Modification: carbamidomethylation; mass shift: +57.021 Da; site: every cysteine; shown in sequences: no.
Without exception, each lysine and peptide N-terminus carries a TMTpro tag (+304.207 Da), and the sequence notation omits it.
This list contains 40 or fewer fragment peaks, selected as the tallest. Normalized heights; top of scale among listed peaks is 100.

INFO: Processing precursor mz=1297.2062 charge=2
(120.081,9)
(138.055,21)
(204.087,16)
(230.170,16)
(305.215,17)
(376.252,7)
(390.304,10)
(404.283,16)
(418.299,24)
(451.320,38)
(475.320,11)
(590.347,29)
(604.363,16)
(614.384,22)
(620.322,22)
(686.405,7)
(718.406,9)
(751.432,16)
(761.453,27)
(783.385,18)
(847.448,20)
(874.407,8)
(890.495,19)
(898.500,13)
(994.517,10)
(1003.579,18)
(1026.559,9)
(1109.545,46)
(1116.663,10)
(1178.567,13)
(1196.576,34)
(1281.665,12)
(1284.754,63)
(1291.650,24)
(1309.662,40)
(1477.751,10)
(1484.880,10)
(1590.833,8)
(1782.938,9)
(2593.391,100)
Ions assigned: y1 (451.320) | y2 (614.384) | y3 (761.453) | y4 (890.495) | y5 (1003.579) | y6 (1116.663) | y8 (1284.754) | y10 (1484.880) | b1 (418.299) | b2 (475.320) | b3 (590.347) | b4 (718.406) | b5 (847.448) | b6 (994.517) | b7 (1109.545) | b8 (1196.576) | b9 (1309.662) | b11 (1477.751) | b12 (1590.833) | b8-H2O (1178.567) | b9-H2O (1291.650) | a1 (390.304) | a9 (1281.665) | precursor (2593.391) | imm. F (120.081) | whole tag (305.215)
Call: IGDQEFDSLPALLEFYK (prob. 99%)
PTMs: only the fixed ones
Formula: C109[13C]14H187N21[15N]4O35
Monoisotopic mass: 2592.3973 Da
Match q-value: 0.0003
Protein: Adapter molecule crk (Crk, Q63768)
Position in protein: 89-105
Species: Rattus norvegicus
Order not shown by the fragments: P10-A11

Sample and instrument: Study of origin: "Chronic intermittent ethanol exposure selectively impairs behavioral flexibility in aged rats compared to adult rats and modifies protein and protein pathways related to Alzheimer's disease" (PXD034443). This one is from Rattus norvegicus. Sample details: material: hippocampus; time: young adult (8 weeks old at start); tmt mix: ethanol gavage and water gavage rats; fraction: 4. Digest: trypsin. Data were collected on Q Exactive HF.